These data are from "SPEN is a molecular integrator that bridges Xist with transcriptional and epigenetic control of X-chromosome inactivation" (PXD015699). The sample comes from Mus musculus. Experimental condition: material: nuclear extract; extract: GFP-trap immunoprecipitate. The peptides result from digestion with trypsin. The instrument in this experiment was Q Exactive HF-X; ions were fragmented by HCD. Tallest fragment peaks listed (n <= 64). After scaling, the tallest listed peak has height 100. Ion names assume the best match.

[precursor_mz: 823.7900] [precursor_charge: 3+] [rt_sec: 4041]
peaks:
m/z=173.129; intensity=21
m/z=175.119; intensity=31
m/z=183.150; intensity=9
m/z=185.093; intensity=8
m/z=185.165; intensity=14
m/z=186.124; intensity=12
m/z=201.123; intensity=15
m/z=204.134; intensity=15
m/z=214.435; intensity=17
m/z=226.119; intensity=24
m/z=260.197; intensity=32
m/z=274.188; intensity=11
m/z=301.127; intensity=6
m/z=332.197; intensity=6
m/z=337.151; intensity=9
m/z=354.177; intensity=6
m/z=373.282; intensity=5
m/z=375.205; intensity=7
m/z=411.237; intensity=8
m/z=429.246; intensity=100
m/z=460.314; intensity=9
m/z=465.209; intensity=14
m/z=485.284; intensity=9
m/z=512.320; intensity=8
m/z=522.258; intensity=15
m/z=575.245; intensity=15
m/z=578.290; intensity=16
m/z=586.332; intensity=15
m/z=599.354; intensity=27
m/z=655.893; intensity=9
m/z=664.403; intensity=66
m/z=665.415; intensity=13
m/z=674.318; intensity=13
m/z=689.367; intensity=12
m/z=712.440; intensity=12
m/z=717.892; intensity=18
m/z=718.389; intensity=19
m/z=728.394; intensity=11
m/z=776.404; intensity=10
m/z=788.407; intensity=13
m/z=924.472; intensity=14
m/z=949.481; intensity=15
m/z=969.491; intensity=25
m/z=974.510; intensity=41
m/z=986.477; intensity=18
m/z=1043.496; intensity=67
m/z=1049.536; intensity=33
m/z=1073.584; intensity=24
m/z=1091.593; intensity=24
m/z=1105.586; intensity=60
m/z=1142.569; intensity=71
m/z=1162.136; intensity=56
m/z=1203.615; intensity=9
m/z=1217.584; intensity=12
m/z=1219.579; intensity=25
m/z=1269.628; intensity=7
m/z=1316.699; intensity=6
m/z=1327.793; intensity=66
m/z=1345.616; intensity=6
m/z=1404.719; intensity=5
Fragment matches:
  260.197 y2
  373.282 y3
  460.314 y4
  1327.793 y12
  664.403 y12++
  512.320 b4
  599.354 b5
  728.394 b6
  986.477 b8
  1043.496 b9
  522.258 b9++
  1142.569 b10
  1105.586 b20++
  1162.136 b21++
  655.893 y12-NH3++
  1091.593 y20-H2O++
  173.129 IS-CO internal
  185.093 PS internal
  201.123 IS internal
Candidate sequences: {"IRLESEEEGVPSTAIREISLLK": "very likely"}
Calculated mass: 2468.3486 Da; Precursor mass error: -0.2 ppm; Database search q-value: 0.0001; Protein match: Cyclin-dependent kinase 1 (Cdk1, P11440); Residues: 35-56; Precursor neutral mass: 2468.348 Da; Stretches of unproven order: I1-E4, P11-I18